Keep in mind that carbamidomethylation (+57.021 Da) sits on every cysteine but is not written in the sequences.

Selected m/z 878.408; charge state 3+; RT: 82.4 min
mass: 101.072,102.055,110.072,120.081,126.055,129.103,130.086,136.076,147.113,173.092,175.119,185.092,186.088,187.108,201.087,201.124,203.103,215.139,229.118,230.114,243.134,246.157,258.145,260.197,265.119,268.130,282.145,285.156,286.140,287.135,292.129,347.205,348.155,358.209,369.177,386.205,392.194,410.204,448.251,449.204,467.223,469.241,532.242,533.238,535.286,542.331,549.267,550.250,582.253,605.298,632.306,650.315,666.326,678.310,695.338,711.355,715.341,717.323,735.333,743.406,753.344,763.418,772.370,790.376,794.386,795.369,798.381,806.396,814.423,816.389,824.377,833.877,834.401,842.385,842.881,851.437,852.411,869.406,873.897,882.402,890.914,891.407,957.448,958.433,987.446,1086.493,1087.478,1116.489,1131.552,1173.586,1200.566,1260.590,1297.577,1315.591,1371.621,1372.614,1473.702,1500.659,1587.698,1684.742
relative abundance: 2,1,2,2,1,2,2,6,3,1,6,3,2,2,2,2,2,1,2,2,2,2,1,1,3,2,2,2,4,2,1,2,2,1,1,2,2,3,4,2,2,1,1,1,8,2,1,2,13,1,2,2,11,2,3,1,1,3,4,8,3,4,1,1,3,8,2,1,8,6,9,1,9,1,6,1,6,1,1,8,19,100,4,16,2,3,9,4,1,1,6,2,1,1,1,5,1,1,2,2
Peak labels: imm(Q) 101.072, imm(E) 102.055, imm(Y) 136.076, TA internal 173.092, y1 175.119, b2-H2O 185.092, QG internal 186.088, DL-CO internal 201.124, b2 203.103, LE-CO internal 215.139, DL internal 229.118, TQ internal 230.114, LE internal 243.134, y2 246.157, TY internal 265.119, PPS internal 282.145, QGV internal 285.156, b3-H2O 286.140, TQG internal 287.135, y3 347.205, TQGV internal 386.205, PPSQ internal 410.204, y4 448.251, b4-H2O 449.204, PPSQG internal 467.223, y5 535.286, b5-H2O 550.250, PPSQGD internal 582.253, y6 666.326, b6-H2O 678.310, b7-H2O 735.333, b7 753.344, y7 795.369, y15-H2O^2 833.877, b8-H2O 834.401, y15^2 842.881, b8 852.411, y16-H2O^2 882.402, y16^2 891.407, y8 958.433, y9 1087.478, y10 1200.566, y11-H2O 1297.577, y11 1315.591, y12 1372.614, y13 1500.659, y14 1587.698, y15 1684.742
Candidate: TTTYTQGVPPSQGDLEYQ[+0.9840]MSTTAR (confidence 0.99)
Formula: C111H173N29O43S
Monoisotopic mass: 2632.1963 Da
Bonds covered: 18 of 23
Taxon: Homo sapiens
Measured neutral mass: 2632.202 Da
Stretches of unproven order: T3-G7

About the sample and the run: Origin (species): Homo sapiens. Sample details: material: saliva; clinical group: healthy; fraction: 2. Enzyme: trypsin. Fragmented by HCD.